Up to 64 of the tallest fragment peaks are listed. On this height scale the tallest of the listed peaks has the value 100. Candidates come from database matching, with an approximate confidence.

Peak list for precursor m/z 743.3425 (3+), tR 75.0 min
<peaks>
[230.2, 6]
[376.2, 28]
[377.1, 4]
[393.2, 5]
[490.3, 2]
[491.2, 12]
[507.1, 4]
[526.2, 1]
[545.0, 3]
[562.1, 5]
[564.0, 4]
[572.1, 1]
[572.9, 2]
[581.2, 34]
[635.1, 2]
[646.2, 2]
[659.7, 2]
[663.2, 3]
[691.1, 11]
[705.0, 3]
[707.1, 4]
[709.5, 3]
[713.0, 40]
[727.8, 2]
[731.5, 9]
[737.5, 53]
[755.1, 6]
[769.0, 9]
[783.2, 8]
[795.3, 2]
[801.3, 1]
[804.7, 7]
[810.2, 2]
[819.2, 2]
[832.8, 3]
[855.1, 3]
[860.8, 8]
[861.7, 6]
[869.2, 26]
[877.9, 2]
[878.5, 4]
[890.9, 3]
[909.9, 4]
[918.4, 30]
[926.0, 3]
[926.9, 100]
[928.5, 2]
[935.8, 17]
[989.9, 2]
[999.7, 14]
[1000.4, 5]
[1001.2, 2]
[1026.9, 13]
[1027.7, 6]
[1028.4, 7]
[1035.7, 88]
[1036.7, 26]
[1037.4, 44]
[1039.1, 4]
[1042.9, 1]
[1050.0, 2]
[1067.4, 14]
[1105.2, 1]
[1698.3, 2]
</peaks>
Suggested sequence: unassigned
Observed mass: 2227.006 Da

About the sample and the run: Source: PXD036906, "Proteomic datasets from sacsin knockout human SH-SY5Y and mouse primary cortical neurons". The sample was obtained from Mus musculus. The sample was digested using trypsin. Ion dissociation was performed by CID. Expect fragment mass errors of up to 0.5 m/z.